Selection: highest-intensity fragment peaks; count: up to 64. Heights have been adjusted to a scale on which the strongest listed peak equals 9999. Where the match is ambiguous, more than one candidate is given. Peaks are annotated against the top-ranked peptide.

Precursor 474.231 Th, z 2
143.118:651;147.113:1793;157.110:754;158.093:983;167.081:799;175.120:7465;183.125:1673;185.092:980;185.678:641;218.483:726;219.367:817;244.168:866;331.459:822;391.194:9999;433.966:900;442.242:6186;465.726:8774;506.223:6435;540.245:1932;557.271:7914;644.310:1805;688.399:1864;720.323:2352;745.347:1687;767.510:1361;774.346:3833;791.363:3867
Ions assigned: [(391.194, "y3"), (465.726, "precursor-NH3++"), (557.271, "b5"), (175.120, "y1"), (506.223, "y4"), (442.242, "b4"), (791.363, "y7"), (774.346, "y7-NH3"), (720.323, "y6"), (540.245, "b5-NH3"), (644.310, "b6"), (158.093, "y1-NH3"), (157.110, "y1-H2O")]
Call: RAVDDSER [99%]
Modifications: none
Molecular formula: C36H62N14O16
Theoretical neutral mass: 946.4468 Da
Share of listed intensity explained: 80%
Backbone bonds with an ion: 6 of 7
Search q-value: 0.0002
Order taken from the database: V3-D4

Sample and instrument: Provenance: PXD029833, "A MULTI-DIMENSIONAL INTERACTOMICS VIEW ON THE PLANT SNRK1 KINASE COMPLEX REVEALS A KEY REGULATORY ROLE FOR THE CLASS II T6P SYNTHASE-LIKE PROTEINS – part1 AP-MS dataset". The origin of the sample is Arabidopsis thaliana. The peptides come from proteins digested with trypsin.